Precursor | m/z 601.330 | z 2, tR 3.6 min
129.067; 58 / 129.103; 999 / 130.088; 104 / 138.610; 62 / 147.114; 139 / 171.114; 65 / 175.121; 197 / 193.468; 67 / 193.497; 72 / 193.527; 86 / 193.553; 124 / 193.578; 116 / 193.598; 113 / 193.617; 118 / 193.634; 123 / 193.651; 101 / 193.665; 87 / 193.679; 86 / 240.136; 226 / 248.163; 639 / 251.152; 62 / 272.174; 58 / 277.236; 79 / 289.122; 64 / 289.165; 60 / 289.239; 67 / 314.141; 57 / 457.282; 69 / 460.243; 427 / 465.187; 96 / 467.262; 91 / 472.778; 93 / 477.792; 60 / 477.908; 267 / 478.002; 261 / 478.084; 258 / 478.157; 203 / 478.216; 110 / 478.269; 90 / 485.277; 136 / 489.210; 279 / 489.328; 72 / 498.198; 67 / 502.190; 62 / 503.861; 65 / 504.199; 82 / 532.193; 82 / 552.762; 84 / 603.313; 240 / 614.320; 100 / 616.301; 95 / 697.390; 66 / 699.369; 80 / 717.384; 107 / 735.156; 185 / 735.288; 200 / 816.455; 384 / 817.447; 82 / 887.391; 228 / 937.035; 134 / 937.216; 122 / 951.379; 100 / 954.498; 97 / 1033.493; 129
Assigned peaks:
147.114: y1
248.163: y2
460.243: y4
717.384: y6
816.455: y7
472.778: y8^2
129.067: b2
485.277: b5
614.320: b6
954.498: b9
129.103: y1-H2O
130.088: y1-NH3
699.369: y6-H2O
467.262: b5-H2O
457.282: a5
First choice: AGEKVEKPDTK, confident
Mods: none
Theoretical neutral mass: 1200.6350 Da
Share of listed intensity explained: 38%
Cleavages seen: 8 of 10
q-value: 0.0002
Protein: Large ribosomal subunit protein eL6 (RPL6, Q02878)
Protein positions: 2-12
Observed mass: 1200.645 Da

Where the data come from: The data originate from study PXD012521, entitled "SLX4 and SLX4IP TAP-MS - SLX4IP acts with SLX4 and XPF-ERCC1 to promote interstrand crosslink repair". The sample was taken from Homo sapiens. Sample conditions: strain: HEK293T; material: cells; genotype: stable expression of C-terminal SFB-tagged SLX4IP; treatment: mitomycin C; dose: 100 ng/ml; time: 24 h; extract: tandem affinity purification (streptavidin and S-protein beads). The sample was digested using trypsin. Fragmentation: HCD; instrument: Q Exactive.